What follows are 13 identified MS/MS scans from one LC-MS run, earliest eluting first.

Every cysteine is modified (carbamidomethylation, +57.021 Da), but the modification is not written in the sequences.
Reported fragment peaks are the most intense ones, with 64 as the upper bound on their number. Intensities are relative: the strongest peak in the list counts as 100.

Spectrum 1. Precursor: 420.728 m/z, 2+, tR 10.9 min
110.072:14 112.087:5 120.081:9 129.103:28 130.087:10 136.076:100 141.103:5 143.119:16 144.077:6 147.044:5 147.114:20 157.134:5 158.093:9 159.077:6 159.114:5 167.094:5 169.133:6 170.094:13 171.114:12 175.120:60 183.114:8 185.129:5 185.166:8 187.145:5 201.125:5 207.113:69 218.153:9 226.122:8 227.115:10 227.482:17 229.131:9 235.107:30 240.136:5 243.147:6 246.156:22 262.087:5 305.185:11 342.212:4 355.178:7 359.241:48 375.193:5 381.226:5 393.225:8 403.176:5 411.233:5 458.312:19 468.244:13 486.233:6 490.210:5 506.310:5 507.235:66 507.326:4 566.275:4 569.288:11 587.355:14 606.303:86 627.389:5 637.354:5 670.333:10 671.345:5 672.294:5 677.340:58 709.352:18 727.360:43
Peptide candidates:
1. LGTTYSAK (confident, 99%)
Assigned peaks:
110.072 14 none
112.087 5 none
120.081 9 none
129.103 28 y1-H2O
130.087 10 y1-NH3
136.076 100 imm Y
141.103 5 none
143.119 16 a2
144.077 6 none
147.044 5 none
147.114 20 y1
157.134 5 none
158.093 9 none
159.077 6 none
159.114 5 none
167.094 5 none
169.133 6 none
170.094 13 none
171.114 12 b2
175.120 60 none
183.114 8 none
185.129 5 none
185.166 8 none
187.145 5 none
201.125 5 y2-NH3
207.113 69 none
218.153 9 y2
226.122 8 none
227.115 10 none
227.482 17 none
229.131 9 none
235.107 30 none
240.136 5 none
243.147 6 none
246.156 22 none
262.087 5 none
305.185 11 y3
342.212 4 none
355.178 7 y7-H2O++
359.241 48 none
375.193 5 none
381.226 5 none
393.225 8 none
403.176 5 none
411.233 5 none
458.312 19 none
468.244 13 y4
486.233 6 none
490.210 5 none
506.310 5 none
507.235 66 none
507.326 4 none
566.275 4 none
569.288 11 y5
587.355 14 none
606.303 86 none
627.389 5 none
637.354 5 none
670.333 10 y6
671.345 5 none
672.294 5 none
677.340 58 none
709.352 18 y7-H2O
727.360 43 y7

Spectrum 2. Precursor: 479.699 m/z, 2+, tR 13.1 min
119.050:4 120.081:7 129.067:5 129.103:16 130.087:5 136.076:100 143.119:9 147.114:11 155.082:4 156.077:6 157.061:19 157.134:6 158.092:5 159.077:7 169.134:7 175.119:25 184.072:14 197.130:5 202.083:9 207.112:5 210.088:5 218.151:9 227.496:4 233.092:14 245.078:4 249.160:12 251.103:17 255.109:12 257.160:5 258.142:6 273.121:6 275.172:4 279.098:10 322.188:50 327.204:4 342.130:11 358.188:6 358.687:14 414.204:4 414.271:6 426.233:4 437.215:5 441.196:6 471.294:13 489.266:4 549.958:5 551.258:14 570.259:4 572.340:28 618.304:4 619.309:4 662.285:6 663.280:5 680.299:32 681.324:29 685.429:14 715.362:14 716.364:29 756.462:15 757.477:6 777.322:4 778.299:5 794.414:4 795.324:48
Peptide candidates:
1. YDENDFR (confident, 99%)
Assigned peaks:
119.050 4 none
120.081 7 imm F
129.067 5 none
129.103 16 none
130.087 5 none
136.076 100 imm Y
143.119 9 none
147.114 11 none
155.082 4 none
156.077 6 none
157.061 19 none
157.134 6 none
158.092 5 y1-NH3
159.077 7 none
169.134 7 none
175.119 25 y1
184.072 14 none
197.130 5 none
202.083 9 none
207.112 5 none
210.088 5 none
218.151 9 none
227.496 4 none
233.092 14 none
245.078 4 int DE
249.160 12 none
251.103 17 a2
255.109 12 none
257.160 5 none
258.142 6 none
273.121 6 none
275.172 4 none
279.098 10 b2
322.188 50 y2
327.204 4 none
342.130 11 none
358.188 6 none
358.687 14 none
414.204 4 none
414.271 6 none
426.233 4 none
437.215 5 y3
441.196 6 none
471.294 13 none
489.266 4 none
549.958 5 none
551.258 14 y4
570.259 4 none
572.340 28 none
618.304 4 none
619.309 4 none
662.285 6 y5-H2O
663.280 5 y5-NH3
680.299 32 y5
681.324 29 none
685.429 14 none
715.362 14 none
716.364 29 none
756.462 15 none
757.477 6 none
777.322 4 y6-H2O
778.299 5 y6-NH3
794.414 4 none
795.324 48 y6

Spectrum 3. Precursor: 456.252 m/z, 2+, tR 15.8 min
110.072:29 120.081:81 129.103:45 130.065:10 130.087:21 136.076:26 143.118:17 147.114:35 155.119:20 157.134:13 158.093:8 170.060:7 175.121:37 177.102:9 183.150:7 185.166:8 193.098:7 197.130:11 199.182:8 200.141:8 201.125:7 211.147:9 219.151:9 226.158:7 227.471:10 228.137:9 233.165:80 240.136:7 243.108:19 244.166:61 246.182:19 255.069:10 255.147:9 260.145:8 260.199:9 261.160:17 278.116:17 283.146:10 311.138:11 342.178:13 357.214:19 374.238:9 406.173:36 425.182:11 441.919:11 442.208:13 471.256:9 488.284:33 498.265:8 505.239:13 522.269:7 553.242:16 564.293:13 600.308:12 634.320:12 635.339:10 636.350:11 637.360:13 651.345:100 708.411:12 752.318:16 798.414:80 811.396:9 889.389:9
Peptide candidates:
1. IFYNQVK (confident, 99%)
Assigned peaks:
110.072 29 none
120.081 81 imm F
129.103 45 y1-H2O
130.065 10 none
130.087 21 y1-NH3
136.076 26 imm Y
143.118 17 none
147.114 35 y1
155.119 20 none
157.134 13 none
158.093 8 none
170.060 7 none
175.121 37 none
177.102 9 none
183.150 7 none
185.166 8 none
193.098 7 none
197.130 11 none
199.182 8 none
200.141 8 none
201.125 7 none
211.147 9 none
219.151 9 none
226.158 7 none
227.471 10 none
228.137 9 none
233.165 80 a2
240.136 7 none
243.108 19 int NQ
244.166 61 none
246.182 19 y2
255.069 10 none
255.147 9 none
260.145 8 none
260.199 9 none
261.160 17 b2
278.116 17 int YN
283.146 10 int FY-CO
311.138 11 int FY
342.178 13 int NQV
357.214 19 y3-NH3
374.238 9 y3
406.173 36 int YNQ
425.182 11 int FYN
441.919 11 none
442.208 13 none
471.256 9 y4-NH3
488.284 33 y4
498.265 8 none
505.239 13 int YNQV
522.269 7 none
553.242 16 int FYNQ
564.293 13 none
600.308 12 none
634.320 12 y5-NH3
635.339 10 none
636.350 11 none
637.360 13 none
651.345 100 y5
708.411 12 none
752.318 16 none
798.414 80 y6
811.396 9 none
889.389 9 none

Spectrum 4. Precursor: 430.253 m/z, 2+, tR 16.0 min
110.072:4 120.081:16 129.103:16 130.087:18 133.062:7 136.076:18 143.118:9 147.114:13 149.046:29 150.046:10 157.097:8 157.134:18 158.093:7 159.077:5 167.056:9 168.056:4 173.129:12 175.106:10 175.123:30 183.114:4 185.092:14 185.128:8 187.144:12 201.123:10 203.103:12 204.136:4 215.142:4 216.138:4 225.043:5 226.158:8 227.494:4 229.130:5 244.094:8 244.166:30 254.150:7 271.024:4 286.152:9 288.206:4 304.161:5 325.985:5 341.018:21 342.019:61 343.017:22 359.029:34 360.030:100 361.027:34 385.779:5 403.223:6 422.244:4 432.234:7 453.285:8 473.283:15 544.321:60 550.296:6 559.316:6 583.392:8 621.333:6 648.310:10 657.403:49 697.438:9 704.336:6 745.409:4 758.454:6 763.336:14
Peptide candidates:
1. TTIANALR (confident, 99%)
Assigned peaks:
110.072 4 none
120.081 16 none
129.103 16 none
130.087 18 none
133.062 7 none
136.076 18 none
143.118 9 none
147.114 13 none
149.046 29 none
150.046 10 none
157.097 8 none
157.134 18 none
158.093 7 y1-NH3
159.077 5 none
167.056 9 none
168.056 4 none
173.129 12 none
175.106 10 a2
175.123 30 none
183.114 4 none
185.092 14 b2-H2O
185.128 8 none
187.144 12 none
201.123 10 none
203.103 12 b2
204.136 4 none
215.142 4 none
216.138 4 none
225.043 5 none
226.158 8 none
227.494 4 none
229.130 5 none
244.094 8 none
244.166 30 none
254.150 7 none
271.024 4 none
286.152 9 none
288.206 4 y2
304.161 5 none
325.985 5 none
341.018 21 none
342.019 61 none
343.017 22 none
359.029 34 none
360.030 100 none
361.027 34 none
385.779 5 none
403.223 6 none
422.244 4 none
432.234 7 none
453.285 8 none
473.283 15 y4
544.321 60 y5
550.296 6 none
559.316 6 none
583.392 8 none
621.333 6 none
648.310 10 none
657.403 49 y6
697.438 9 none
704.336 6 none
745.409 4 none
758.454 6 y7
763.336 14 none

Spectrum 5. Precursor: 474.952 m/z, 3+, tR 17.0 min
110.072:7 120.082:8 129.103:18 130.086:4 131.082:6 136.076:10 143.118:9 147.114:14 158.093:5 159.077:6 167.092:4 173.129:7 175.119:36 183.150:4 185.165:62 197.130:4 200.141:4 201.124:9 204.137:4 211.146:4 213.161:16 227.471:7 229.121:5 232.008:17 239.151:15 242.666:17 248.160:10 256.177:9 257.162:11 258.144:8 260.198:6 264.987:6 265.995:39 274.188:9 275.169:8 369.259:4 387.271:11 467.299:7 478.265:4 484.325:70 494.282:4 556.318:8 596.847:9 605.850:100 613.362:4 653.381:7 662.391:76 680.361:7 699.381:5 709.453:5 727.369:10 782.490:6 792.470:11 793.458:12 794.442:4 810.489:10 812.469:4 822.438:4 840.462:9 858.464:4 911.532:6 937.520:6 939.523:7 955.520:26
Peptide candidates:
1. VLVRPSGTEPLVR (confident, 99%)
Assigned peaks:
110.072 7 none
120.082 8 none
129.103 18 none
130.086 4 none
131.082 6 int GT-CO
136.076 10 none
143.118 9 none
147.114 14 none
158.093 5 y1-NH3
159.077 6 int GT
167.092 4 none
173.129 7 none
175.119 36 y1
183.150 4 int PL-CO
185.165 62 a2
197.130 4 none
200.141 4 none
201.124 9 none
204.137 4 none
211.146 4 int PL
213.161 16 b2
227.471 7 none
229.121 5 none
232.008 17 none
239.151 15 none
242.666 17 y4++
248.160 10 none
256.177 9 y2-H2O
257.162 11 y2-NH3
258.144 8 none
260.198 6 none
264.987 6 none
265.995 39 none
274.188 9 y2
275.169 8 none
369.259 4 y3-H2O
387.271 11 y3
467.299 7 y4-NH3
478.265 4 y9++
484.325 70 y4
494.282 4 none
556.318 8 y10++
596.847 9 y11-H2O++
605.850 100 y11++
613.362 4 y5
653.381 7 y12-H2O++
662.391 76 y12++
680.361 7 none
699.381 5 none
709.453 5 none
727.369 10 none
782.490 6 a8
792.470 11 b8-H2O
793.458 12 b8-NH3
794.442 4 none
810.489 10 b8
812.469 4 none
822.438 4 none
840.462 9 y8-H2O
858.464 4 y8
911.532 6 a9
937.520 6 y9-H2O
939.523 7 b9
955.520 26 y9

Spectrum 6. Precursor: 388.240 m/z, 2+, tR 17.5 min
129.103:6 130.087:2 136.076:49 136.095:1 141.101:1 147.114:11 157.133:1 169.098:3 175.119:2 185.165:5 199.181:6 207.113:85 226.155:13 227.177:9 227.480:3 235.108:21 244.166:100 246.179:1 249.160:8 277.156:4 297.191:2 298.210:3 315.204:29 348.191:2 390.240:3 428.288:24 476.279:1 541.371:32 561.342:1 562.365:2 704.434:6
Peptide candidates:
1. AYILAPK (confident, 99%)
Assigned peaks:
129.103 6 y1-H2O
130.087 2 y1-NH3
136.076 49 imm Y
136.095 1 none
141.101 1 int AP-CO
147.114 11 y1
157.133 1 none
169.098 3 int AP
175.119 2 none
185.165 5 none
199.181 6 int IL-CO
207.113 85 a2
226.155 13 y2-H2O
227.177 9 int IL
227.480 3 none
235.108 21 b2
244.166 100 y2
246.179 1 none
249.160 8 int YI-CO
277.156 4 int YI
297.191 2 y3-H2O
298.210 3 none
315.204 29 y3
348.191 2 b3
390.240 3 int YIL
428.288 24 y4
476.279 1 none
541.371 32 y5
561.342 1 none
562.365 2 none
704.434 6 y6

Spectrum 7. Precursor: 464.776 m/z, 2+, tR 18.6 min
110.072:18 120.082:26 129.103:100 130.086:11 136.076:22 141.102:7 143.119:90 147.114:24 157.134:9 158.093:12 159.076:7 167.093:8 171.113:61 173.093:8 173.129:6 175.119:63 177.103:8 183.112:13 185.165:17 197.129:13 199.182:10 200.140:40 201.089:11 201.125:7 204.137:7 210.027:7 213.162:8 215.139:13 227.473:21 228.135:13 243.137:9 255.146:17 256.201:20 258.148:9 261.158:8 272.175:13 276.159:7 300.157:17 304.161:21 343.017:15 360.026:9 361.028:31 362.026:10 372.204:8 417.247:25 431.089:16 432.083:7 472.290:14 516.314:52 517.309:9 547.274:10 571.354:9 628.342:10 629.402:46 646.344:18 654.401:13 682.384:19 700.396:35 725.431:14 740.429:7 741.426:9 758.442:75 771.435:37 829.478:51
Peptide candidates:
1. VAEIVLER (confident, 99%)
Assigned peaks:
110.072 18 none
120.082 26 none
129.103 100 none
130.086 11 none
136.076 22 none
141.102 7 none
143.119 90 a2
147.114 24 none
157.134 9 none
158.093 12 y1-NH3
159.076 7 none
167.093 8 none
171.113 61 b2
173.093 8 none
173.129 6 none
175.119 63 y1
177.103 8 none
183.112 13 none
185.165 17 none
197.129 13 none
199.182 10 none
200.140 40 none
201.089 11 none
201.125 7 none
204.137 7 none
210.027 7 none
213.162 8 none
215.139 13 none
227.473 21 none
228.135 13 none
243.137 9 none
255.146 17 none
256.201 20 none
258.148 9 none
261.158 8 none
272.175 13 none
276.159 7 none
300.157 17 b3
304.161 21 y2
343.017 15 none
360.026 9 none
361.028 31 none
362.026 10 none
372.204 8 none
417.247 25 y3
431.089 16 none
432.083 7 none
472.290 14 none
516.314 52 y4
517.309 9 none
547.274 10 none
571.354 9 none
628.342 10 none
629.402 46 y5
646.344 18 none
654.401 13 none
682.384 19 none
700.396 35 none
725.431 14 none
740.429 7 y6-H2O
741.426 9 none
758.442 75 y6
771.435 37 none
829.478 51 y7

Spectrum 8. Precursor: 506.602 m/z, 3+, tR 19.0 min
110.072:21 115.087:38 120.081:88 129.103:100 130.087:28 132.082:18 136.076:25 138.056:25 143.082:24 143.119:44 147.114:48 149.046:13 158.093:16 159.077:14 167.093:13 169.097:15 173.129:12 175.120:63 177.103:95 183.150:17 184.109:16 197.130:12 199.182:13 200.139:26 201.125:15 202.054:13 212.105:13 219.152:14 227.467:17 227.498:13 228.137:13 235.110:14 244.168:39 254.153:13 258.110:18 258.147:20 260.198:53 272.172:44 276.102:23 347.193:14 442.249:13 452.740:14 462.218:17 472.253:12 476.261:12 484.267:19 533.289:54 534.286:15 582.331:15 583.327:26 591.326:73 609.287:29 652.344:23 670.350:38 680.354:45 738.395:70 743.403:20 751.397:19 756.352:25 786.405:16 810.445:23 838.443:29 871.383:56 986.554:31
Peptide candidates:
1. SRPIESPAFGVMAR (confident, 99%)
Assigned peaks:
110.072 21 none
115.087 38 none
120.081 88 imm F
129.103 100 none
130.087 28 none
132.082 18 none
136.076 25 none
138.056 25 none
143.082 24 none
143.119 44 none
147.114 48 none
149.046 13 none
158.093 16 y1-NH3
159.077 14 none
167.093 13 none
169.097 15 none
173.129 12 none
175.120 63 y1
177.103 95 none
183.150 17 none
184.109 16 none
197.130 12 none
199.182 13 none
200.139 26 none
201.125 15 none
202.054 13 none
212.105 13 none
219.152 14 none
227.467 17 none
227.498 13 none
228.137 13 none
235.110 14 none
244.168 39 none
254.153 13 none
258.110 18 none
258.147 20 none
260.198 53 none
272.172 44 none
276.102 23 none
347.193 14 none
442.249 13 none
452.740 14 none
462.218 17 none
472.253 12 int PAFGV
476.261 12 y4
484.267 19 none
533.289 54 y5
534.286 15 none
582.331 15 none
583.327 26 b5
591.326 73 none
609.287 29 none
652.344 23 b6-H2O
670.350 38 b6
680.354 45 y6
738.395 70 none
743.403 20 none
751.397 19 y7
756.352 25 none
786.405 16 none
810.445 23 a8
838.443 29 b8
871.383 56 none
986.554 31 none

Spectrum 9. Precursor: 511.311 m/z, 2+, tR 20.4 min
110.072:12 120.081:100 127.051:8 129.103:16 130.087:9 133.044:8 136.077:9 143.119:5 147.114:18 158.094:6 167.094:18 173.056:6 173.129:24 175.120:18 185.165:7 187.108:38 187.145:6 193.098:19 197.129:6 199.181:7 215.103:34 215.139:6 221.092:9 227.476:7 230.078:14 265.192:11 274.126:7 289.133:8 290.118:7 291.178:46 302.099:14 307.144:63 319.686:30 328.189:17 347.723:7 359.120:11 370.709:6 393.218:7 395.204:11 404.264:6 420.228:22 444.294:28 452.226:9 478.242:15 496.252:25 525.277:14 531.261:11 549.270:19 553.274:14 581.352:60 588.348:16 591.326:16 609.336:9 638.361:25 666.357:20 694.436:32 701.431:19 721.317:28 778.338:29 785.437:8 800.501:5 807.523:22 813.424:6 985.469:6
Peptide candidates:
1. DVLIHGLVR (confident, 99%)
Assigned peaks:
110.072 12 imm H
120.081 100 none
127.051 8 none
129.103 16 none
130.087 9 none
133.044 8 none
136.077 9 none
143.119 5 none
147.114 18 none
158.094 6 y1-NH3
167.094 18 none
173.056 6 none
173.129 24 none
175.120 18 y1
185.165 7 none
187.108 38 a2
187.145 6 none
193.098 19 none
197.129 6 none
199.181 7 none
215.103 34 b2
215.139 6 none
221.092 9 none
227.476 7 none
230.078 14 none
265.192 11 none
274.126 7 none
289.133 8 none
290.118 7 none
291.178 46 y5++
302.099 14 none
307.144 63 none
319.686 30 none
328.189 17 b3
347.723 7 y6++
359.120 11 none
370.709 6 none
393.218 7 none
395.204 11 none
404.264 6 y7++
420.228 22 none
444.294 28 y4
452.226 9 none
478.242 15 none
496.252 25 none
525.277 14 none
531.261 11 none
549.270 19 none
553.274 14 none
581.352 60 y5
588.348 16 none
591.326 16 none
609.336 9 none
638.361 25 none
666.357 20 none
694.436 32 y6
701.431 19 none
721.317 28 none
778.338 29 none
785.437 8 none
800.501 5 none
807.523 22 y7
813.424 6 none
985.469 6 none

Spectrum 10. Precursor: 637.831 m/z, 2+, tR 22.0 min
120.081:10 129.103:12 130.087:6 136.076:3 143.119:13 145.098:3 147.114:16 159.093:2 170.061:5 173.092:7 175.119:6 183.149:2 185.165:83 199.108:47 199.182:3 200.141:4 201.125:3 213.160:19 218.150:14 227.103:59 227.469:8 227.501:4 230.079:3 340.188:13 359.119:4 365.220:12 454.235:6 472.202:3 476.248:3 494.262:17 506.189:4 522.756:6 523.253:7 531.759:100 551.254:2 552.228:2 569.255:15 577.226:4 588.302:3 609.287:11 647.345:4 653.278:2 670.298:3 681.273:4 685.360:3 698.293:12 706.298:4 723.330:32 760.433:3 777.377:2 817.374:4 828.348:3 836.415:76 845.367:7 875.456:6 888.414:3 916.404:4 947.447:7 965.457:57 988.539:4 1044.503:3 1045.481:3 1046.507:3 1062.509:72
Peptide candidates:
1. VLPELNDEFAK (confident, 99%)
Assigned peaks:
120.081 10 imm F
129.103 12 y1-H2O
130.087 6 y1-NH3
136.076 3 none
143.119 13 none
145.098 3 none
147.114 16 y1
159.093 2 none
170.061 5 none
173.092 7 none
175.119 6 none
183.149 2 none
185.165 83 a2
199.108 47 int PE-CO
199.182 3 none
200.141 4 y2-H2O
201.125 3 y2-NH3
213.160 19 b2
218.150 14 y2
227.103 59 int PE
227.469 8 none
227.501 4 none
230.079 3 int ND
340.188 13 int LPE
359.119 4 int NDE
365.220 12 y3
454.235 6 none
472.202 3 int ELND
476.248 3 y4-H2O
494.262 17 y4
506.189 4 int NDEF
522.756 6 y9-H2O++
523.253 7 y9-H2O++ 13C
531.759 100 y9++
551.254 2 none
552.228 2 none
569.255 15 int PELND
577.226 4 none
588.302 3 y10++
609.287 11 y5
647.345 4 none
653.278 2 none
670.298 3 none
681.273 4 none
685.360 3 none
698.293 12 none
706.298 4 y6-NH3
723.330 32 y6
760.433 3 none
777.377 2 none
817.374 4 none
828.348 3 none
836.415 76 y7
845.367 7 none
875.456 6 none
888.414 3 none
916.404 4 none
947.447 7 y8-H2O
965.457 57 y8
988.539 4 none
1044.503 3 y9-H2O
1045.481 3 y9-NH3
1046.507 3 none
1062.509 72 y9

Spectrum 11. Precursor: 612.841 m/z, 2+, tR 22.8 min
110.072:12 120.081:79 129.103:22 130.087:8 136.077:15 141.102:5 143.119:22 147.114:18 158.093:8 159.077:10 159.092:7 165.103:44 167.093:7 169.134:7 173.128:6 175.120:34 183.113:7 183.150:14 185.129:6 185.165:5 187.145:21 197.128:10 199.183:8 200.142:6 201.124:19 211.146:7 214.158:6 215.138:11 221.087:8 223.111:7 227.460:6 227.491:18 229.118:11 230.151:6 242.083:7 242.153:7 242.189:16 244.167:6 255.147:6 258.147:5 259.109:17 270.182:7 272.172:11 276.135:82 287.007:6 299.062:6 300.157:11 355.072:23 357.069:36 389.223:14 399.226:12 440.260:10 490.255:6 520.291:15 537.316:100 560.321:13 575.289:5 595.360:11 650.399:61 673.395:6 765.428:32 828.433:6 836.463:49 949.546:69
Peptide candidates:
1. FQLADIPPAPR (confident, 99%)
Assigned peaks:
110.072 12 none
120.081 79 imm F
129.103 22 none
130.087 8 none
136.077 15 none
141.102 5 none
143.119 22 none
147.114 18 none
158.093 8 y1-NH3
159.077 10 none
159.092 7 none
165.103 44 none
167.093 7 none
169.134 7 none
173.128 6 none
175.120 34 y1
183.113 7 none
183.150 14 int IP-CO
185.129 6 int LA
185.165 5 none
187.145 21 none
197.128 10 none
199.183 8 none
200.142 6 none
201.124 19 int DI-CO
211.146 7 int IP
214.158 6 none
215.138 11 none
221.087 8 none
223.111 7 none
227.460 6 none
227.491 18 none
229.118 11 int DI
230.151 6 none
242.083 7 none
242.153 7 none
242.189 16 none
244.167 6 none
255.147 6 y2-NH3
258.147 5 none
259.109 17 b2-NH3
270.182 7 none
272.172 11 y2
276.135 82 b2
287.007 6 none
299.062 6 none
300.157 11 int LAD
355.072 23 none
357.069 36 none
389.223 14 b3
399.226 12 none
440.260 10 y4
490.255 6 none
520.291 15 y5-NH3
537.316 100 y5
560.321 13 none
575.289 5 b5
595.360 11 none
650.399 61 y6
673.395 6 none
765.428 32 y7
828.433 6 none
836.463 49 y8
949.546 69 y9

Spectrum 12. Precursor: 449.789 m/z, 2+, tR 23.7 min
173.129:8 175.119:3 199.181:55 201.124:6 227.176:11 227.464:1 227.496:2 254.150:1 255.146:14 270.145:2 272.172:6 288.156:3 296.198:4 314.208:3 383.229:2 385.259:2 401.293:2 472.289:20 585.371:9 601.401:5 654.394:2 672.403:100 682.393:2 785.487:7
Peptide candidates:
1. LISISLPR (confident, 99%)
Assigned peaks:
173.129 8 int IS-CO
175.119 3 y1
199.181 55 a2
201.124 6 int IS
227.176 11 b2
227.464 1 none
227.496 2 none
254.150 1 none
255.146 14 y2-NH3
270.145 2 int SIS-H2O
272.172 6 y2
288.156 3 int SIS
296.198 4 b3-H2O
314.208 3 b3
383.229 2 none
385.259 2 y3
401.293 2 none
472.289 20 y4
585.371 9 y5
601.401 5 none
654.394 2 y6-H2O
672.403 100 y6
682.393 2 none
785.487 7 y7

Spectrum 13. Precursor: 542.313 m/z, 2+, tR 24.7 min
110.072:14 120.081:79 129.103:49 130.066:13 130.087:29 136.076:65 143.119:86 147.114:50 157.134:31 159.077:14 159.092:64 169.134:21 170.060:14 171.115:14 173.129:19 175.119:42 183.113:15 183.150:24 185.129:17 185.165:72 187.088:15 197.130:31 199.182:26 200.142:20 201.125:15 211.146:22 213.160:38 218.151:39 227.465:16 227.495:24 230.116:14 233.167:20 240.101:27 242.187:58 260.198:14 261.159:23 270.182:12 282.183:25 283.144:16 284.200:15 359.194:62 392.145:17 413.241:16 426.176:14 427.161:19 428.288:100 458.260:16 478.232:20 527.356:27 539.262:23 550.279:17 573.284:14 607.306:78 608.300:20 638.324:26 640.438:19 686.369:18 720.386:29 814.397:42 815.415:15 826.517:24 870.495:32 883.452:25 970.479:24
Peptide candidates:
1. QEWLVPLAK (confident, 99%)
Assigned peaks:
110.072 14 none
120.081 79 none
129.103 49 y1-H2O
130.066 13 none
130.087 29 y1-NH3
136.076 65 none
143.119 86 none
147.114 50 y1
157.134 31 none
159.077 14 none
159.092 64 imm W
169.134 21 none
170.060 14 none
171.115 14 none
173.129 19 none
175.119 42 none
183.113 15 none
183.150 24 none
185.129 17 none
185.165 72 none
187.088 15 none
197.130 31 none
199.182 26 none
200.142 20 y2-H2O
201.125 15 y2-NH3
211.146 22 none
213.160 38 none
218.151 39 y2
227.465 16 none
227.495 24 none
230.116 14 a2
233.167 20 none
240.101 27 b2-H2O
242.187 58 none
260.198 14 none
261.159 23 none
270.182 12 none
282.183 25 int PLA
283.144 16 none
284.200 15 none
359.194 62 none
392.145 17 none
413.241 16 none
426.176 14 b3-H2O
427.161 19 b3-NH3
428.288 100 y4
458.260 16 none
478.232 20 none
527.356 27 y5
539.262 23 b4-H2O
550.279 17 none
573.284 14 none
607.306 78 none
608.300 20 none
638.324 26 b5-H2O
640.438 19 y6
686.369 18 none
720.386 29 none
814.397 42 none
815.415 15 none
826.517 24 y7
870.495 32 none
883.452 25 none
970.479 24 none

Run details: The peptides result from digestion with trypsin. Measured on Q Exactive HF (HCD).